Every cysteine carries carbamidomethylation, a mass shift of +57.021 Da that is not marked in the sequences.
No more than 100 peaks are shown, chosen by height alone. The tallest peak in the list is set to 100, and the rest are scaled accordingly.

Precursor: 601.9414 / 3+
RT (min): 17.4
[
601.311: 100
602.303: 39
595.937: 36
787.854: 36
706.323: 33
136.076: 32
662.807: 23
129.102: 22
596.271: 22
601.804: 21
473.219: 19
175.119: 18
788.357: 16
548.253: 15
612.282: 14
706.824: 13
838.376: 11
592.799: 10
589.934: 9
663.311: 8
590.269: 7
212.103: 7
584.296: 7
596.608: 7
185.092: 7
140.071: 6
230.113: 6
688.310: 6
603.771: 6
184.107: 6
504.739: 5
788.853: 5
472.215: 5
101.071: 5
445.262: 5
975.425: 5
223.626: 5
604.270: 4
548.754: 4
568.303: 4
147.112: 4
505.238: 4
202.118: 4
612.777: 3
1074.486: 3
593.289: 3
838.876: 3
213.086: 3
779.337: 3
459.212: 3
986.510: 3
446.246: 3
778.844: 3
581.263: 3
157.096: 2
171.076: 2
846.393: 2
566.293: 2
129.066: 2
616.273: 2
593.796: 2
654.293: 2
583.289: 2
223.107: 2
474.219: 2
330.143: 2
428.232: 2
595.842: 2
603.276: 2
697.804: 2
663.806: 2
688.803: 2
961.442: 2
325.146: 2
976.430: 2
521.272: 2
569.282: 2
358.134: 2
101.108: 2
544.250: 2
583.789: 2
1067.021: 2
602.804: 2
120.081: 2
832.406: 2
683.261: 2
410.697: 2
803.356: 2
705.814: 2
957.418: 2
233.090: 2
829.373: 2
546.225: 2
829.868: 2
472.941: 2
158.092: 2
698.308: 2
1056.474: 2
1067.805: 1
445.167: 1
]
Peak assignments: 175.119 is y1, 446.246 is y3, 223.626 is y3^2+, 410.697 is y7^2+, 504.739 is y9^2+, 548.253 is y10^2+, 612.282 is y11^2+, 662.807 is y12^2+, 706.323 is y13^2+, 787.854 is y14^2+, 838.376 is y15^2+, 230.113 is b2, 158.092 is y1-NH3, 428.232 is y3-H2O, 544.250 is y4-NH3, 803.356 is y7-NH3, 603.771 is y11-NH3^2+, 654.293 is y12-NH3^2+, 697.804 is y13-NH3^2+, 778.844 is y14-H2O^2+, 779.337 is y14-NH3^2+, 829.373 is y15-H2O^2+, 212.103 is b2-H2O, 213.086 is b2-NH3, 101.071 is a1, 202.118 is a2, 595.937 is p-H2O^3+, 136.076 is immonium Y, 505.238 is y9^2+ iso1, 548.754 is y10^2+ iso1, 596.271 is p-H2O^3+ iso1, 596.608 is p-H2O^3+ iso2, 604.270 is y11-NH3^2+ iso1, 663.311 is y12^2+ iso1, 698.308 is y13-NH3^2+ iso1, 706.824 is y13^2+ iso1, 788.357 is y14^2+ iso1, 788.853 is y14^2+ iso2, 829.868 is y15-H2O^2+ iso1, 838.876 is y15^2+ iso1
Likeliest peptide: QTYSTQSSTTSADRDR
How sure: 99%
Other candidates: none close
Modified residues: none
Molecular formula: C70H114N24O32
Calculated mass: 1802.8031 Da
Error: -0.4 ppm
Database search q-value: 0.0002
Observed mass: 1802.802 Da
Order taken from the database: S8-T9, T10-D13, R14-D15

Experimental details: Taxon: Marchantia polymorpha. Sample details: run type: fraction series; material: thallus with rhizoids; pooled conditions: Tak-1, Tak-2, Mpfer-1, Mpmri-1; extract: strong cation exchange fractionation; fraction: SCX fraction 7. Peptides were generated by digestion with trypsin. MS instrument: Q Exactive Plus | fragmentation: HCD.